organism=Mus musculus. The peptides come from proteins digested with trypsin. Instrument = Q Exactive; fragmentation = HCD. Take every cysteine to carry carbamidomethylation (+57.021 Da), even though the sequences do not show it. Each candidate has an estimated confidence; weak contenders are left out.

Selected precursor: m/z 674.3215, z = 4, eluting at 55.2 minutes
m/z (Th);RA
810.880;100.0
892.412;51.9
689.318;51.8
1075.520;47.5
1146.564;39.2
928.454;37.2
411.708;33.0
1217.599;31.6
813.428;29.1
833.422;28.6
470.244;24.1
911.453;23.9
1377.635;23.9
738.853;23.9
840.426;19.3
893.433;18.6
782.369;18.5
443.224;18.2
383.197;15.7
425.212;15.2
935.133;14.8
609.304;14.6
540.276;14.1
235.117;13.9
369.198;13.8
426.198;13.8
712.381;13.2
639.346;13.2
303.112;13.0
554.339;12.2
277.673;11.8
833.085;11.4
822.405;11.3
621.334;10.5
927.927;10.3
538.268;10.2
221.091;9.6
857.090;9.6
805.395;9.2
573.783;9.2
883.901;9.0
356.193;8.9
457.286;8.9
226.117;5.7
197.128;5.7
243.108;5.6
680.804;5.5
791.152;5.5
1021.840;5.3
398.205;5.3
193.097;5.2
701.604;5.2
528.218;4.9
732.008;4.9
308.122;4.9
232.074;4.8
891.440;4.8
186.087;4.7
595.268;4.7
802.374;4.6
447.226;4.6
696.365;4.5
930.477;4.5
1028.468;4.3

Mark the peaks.
369.198 -> y3 +GHR, 470.244 -> y4 +T, 712.381 -> y5 +K(gg), 813.428 -> y6 +T, 928.454 -> y7 +D, 1075.520 -> y8 +F, 538.268 -> y8^2, 1146.564 -> y9 +A, 573.783 -> y9^2, 1217.599 -> y10 +A, 609.304 -> y10^2, 1377.635 -> y11 +C, 689.318 -> y11^2, 738.853 -> y12^2 +V, 782.369 -> y13^2 +S, 810.880 -> y14^2 +G, 892.412 -> y15^2 +Y, 595.268 -> y15^3, 927.927 -> y16^2 +A, 1028.468 -> y19^2 +GSG, 243.108 -> b2 +QN, 356.193 -> b3 +L, 443.224 -> b4 +S, 540.276 -> b5 +P, 639.346 -> b6 +V, 696.365 -> b7 +G, 840.426 -> b9 +SG, 911.453 -> b10 +A, 680.804 -> y11-17^2, 802.374 -> y14-17^2, 883.901 -> y15-17^2, 425.212 -> b4-18, 426.198 -> b4-17, 621.334 -> b6-18, 822.405 -> b9-18, 893.433 -> b10-18, 193.097 -> YG-28 internal, 197.128 -> PV internal, 221.091 -> YG internal, 232.074 -> CA internal, 303.112 -> CAA internal, 308.122 -> YGS internal, 398.205 -> PVGSG internal

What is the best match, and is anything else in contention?
QNLSPVGSGAYGSVCAAFDTK(gg)TGHR (confidence 0.99)

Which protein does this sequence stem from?
Mitogen-activated protein kinase 14 (Mapk14, P47811), residues 25 to 49.

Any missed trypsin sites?
Missed cleavages: none.

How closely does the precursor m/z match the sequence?
Calculated m/z 674.3227 implies an error of -1.7 ppm.

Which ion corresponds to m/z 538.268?
The annotation at m/z 538.268 is y8^2, which stands for the last 8 residues (FDTKTGHR), charge 2+.